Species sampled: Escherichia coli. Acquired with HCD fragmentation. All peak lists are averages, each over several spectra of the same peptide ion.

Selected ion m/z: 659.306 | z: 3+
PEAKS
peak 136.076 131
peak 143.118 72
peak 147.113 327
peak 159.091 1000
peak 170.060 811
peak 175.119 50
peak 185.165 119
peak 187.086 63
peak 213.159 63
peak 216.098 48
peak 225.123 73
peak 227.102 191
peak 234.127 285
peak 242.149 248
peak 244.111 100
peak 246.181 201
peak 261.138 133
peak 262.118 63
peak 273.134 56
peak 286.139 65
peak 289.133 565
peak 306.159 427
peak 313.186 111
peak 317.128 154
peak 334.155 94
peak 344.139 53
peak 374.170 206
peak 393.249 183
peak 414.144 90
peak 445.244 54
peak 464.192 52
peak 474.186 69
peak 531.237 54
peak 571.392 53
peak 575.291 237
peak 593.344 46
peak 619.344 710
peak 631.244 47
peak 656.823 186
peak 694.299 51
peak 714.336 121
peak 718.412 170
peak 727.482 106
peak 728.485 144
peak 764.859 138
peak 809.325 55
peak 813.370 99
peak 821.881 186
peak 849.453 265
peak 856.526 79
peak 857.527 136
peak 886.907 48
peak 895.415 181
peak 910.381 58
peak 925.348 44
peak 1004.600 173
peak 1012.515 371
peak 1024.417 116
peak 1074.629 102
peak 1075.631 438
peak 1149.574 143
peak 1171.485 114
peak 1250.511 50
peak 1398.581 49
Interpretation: WFNTN(deam)YHYMVPEFVK (confident, 99%)
Modifications: deamidation on N5
Molecular formula: C96H126N20O24S
Bonds covered: 13 of 14
Taxon: Escherichia coli
Order not shown by the fragments: P11-E12
Peak assignments:
ion	m/z
y1	147.113
y2	246.181
y3	393.249
y5	619.344
y6	718.412
y7	849.453
y8	1012.515
y9	1149.574
y9++	575.291
y10++	656.823
y11++	714.336
y12++	764.859
y13++	821.881
y14++	895.415
b2	334.155
y13-NH3++	813.370
y14-NH3++	886.907
b4-H2O	531.237
b6-H2O	809.325
b7-NH3++	474.186
a2	306.159
int. NT	216.098
int. PE	227.102
int. FN-CO	234.127
int. FN	262.118
int. PEF	374.170
int. YHY	464.192
imm(Y)	136.076
imm(W)	159.091